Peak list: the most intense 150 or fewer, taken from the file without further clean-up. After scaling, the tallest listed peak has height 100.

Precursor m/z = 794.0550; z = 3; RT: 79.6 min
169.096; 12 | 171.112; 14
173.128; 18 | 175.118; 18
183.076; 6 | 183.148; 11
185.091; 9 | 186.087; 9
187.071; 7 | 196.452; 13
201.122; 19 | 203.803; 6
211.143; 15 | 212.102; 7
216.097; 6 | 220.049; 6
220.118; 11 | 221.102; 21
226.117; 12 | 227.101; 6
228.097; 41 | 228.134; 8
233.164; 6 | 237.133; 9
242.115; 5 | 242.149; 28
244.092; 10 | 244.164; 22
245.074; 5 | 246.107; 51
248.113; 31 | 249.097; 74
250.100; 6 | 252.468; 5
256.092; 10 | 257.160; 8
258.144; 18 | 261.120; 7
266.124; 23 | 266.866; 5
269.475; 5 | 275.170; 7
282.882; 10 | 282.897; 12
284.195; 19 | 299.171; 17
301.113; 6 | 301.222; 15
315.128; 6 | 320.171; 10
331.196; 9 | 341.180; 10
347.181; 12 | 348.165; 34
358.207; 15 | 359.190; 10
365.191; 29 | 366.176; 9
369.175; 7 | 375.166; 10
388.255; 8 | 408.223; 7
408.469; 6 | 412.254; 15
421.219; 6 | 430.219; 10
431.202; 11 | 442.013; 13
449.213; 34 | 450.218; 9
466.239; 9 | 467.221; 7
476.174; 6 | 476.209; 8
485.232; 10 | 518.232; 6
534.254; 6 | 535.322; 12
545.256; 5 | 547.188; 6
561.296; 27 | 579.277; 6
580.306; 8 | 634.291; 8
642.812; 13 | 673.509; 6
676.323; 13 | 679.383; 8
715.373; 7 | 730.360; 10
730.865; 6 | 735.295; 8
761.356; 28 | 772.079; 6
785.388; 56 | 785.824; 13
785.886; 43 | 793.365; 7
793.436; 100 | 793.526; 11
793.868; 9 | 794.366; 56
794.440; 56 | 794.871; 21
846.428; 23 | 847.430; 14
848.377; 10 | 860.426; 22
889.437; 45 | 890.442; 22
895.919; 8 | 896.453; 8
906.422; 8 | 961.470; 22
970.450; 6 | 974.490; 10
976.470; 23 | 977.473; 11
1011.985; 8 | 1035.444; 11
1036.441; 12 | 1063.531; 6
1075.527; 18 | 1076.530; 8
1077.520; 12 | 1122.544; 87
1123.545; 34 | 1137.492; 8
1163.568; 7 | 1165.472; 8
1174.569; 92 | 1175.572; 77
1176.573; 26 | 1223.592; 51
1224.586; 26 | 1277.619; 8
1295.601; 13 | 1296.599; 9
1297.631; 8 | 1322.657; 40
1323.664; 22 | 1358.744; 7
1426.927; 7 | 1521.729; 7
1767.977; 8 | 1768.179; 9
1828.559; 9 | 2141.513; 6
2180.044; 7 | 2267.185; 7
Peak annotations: y2 244.164, y3 358.207, y7 761.356, y8 860.426, y9 961.470, y11 1163.568, y12 1277.619, b3 246.107, b4 359.190, b3-H2O 228.097, b4-H2O 341.180, a4 331.196
Assignment: SSALPAGSATPYNTTTVSNMANPK
Confidence: fairly high
Mods: none
Elemental formula: C100H162N28O37S
Calculated monoisotopic mass: 2379.1376 Da
Precursor error: +2.3 ppm
Intensity explained: 10%
Cleavages seen: 9 of 23
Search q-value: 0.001
Organism: Sparus aurata
Neutral mass: 2379.143 Da

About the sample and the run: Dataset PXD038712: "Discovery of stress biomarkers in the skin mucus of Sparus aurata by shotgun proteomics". The sample under study is from Sparus aurata. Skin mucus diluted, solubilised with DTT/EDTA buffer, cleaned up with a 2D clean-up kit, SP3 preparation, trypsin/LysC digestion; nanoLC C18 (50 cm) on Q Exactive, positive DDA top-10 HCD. Experimental condition: material: skin mucus; treatment: hypoxia. The protease used was trypsin. Instrument | Q Exactive.